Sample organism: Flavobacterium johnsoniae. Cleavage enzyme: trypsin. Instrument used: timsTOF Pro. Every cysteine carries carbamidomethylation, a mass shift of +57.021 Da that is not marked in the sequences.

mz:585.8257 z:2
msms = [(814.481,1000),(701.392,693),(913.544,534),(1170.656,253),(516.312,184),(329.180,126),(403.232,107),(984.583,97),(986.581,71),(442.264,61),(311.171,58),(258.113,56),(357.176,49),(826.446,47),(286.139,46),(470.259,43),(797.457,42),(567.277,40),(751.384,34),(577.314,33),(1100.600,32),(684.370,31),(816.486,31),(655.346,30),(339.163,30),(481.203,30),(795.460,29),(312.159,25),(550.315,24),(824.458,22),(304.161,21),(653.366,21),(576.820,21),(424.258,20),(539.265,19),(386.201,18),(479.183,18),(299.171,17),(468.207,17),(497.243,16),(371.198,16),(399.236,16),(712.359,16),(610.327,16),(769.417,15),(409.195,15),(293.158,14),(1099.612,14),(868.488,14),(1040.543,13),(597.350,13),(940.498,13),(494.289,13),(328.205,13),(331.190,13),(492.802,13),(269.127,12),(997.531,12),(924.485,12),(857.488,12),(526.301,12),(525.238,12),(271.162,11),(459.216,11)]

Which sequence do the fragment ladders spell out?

For precursor m/z 585.8257 and charge 2+: neutral mass 1169.637 Da.

Beginning at water plus a proton (19.018), read the y ions from the C-terminus:
y2 304.161: +285.143 = a gap consistent with E + R, or V + W
y3 403.232: +99.071 = V
y4 516.312: +113.080 = L/I
y6 701.392: +185.080 = a gap consistent with A + N, or G + Q
y7 814.481: +113.089 = L/I
y8 913.544: +99.063 = V
y9 984.583: +71.039 = A
y10 1099.612: +115.029 = perhaps D
What is left from the last y ion to MH+: 71.03 = A

b series, N-terminal residue first, counted from a proton (1.007):
b? 258.113: +257.106 = a gap consistent with A + W, or E + Q
b? 357.176: +99.063 = V
b? 470.259: +113.083 = L/I
b? 655.346: +185.087 = a gap consistent with A + N, or G + Q

Reading, N- to C-terminus: A[115.029 Da]AVL[185.087 Da]LV[285.143 Da] (unresolved stretches are given as masses). L is written for L/I.

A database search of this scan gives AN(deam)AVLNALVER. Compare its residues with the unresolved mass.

115.029 = N(deam) (calculated 115.027)
185.087 = NA (calculated 185.080)
285.143 = ER (calculated 285.144)
Peptide mass: 1169.640 Da (calculated).

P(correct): 99%
Peak annotations:
258.113 b3
286.139 int. N(deam)AV
299.171 int. LNA
304.161 y2
329.180 a4
339.163 b4-H2O
357.176 b4
386.201 y3-NH3
399.236 y7-NH3++
403.232 y3
442.264 a5
470.259 b5
492.802 y9++
516.312 y4
550.315 y10++
567.277 b6-NH3
576.820 parent-H2O++
577.314 parent-NH3++
655.346 b7
684.370 y6-NH3
701.392 y6
751.384 b8-NH3
797.457 y7-NH3
814.481 y7
913.544 y8
984.583 y9
1099.612 y10
1170.656 parent